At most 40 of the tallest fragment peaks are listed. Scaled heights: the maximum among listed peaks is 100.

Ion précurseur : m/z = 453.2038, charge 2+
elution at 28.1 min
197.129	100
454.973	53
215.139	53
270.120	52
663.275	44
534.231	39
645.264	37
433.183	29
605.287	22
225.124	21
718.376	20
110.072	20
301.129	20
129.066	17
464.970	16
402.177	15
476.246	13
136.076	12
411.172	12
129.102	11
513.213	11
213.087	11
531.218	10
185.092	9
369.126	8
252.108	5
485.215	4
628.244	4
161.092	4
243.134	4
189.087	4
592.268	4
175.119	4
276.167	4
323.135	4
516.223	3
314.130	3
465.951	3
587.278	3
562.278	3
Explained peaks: {"immonium H": 110.07, "immonium Y": 136.08, "a2": 215.14, "b2-18": 225.12, "b2": 243.13, "y2-18": 252.11, "y2": 270.12, "internal YH": 301.13, "y5-18^2": 323.14, "internal TYH": 402.18, "y3": 433.18, "y4-18": 516.22, "internal ETYH": 531.22, "y4": 534.23, "y5-18": 645.26, "y5": 663.28}
Peptide call: EIETYHN (98%)
PTMs: none
Backbone bonds with an ion: 4 of 6
Protein match: Keratin, type I cytoskeletal 9 (KRT9, P35527)
Protein positions: 450-456
Observed mass: 904.393 Da

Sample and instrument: Sample: Homo sapiens. Peptides were fragmented with HCD.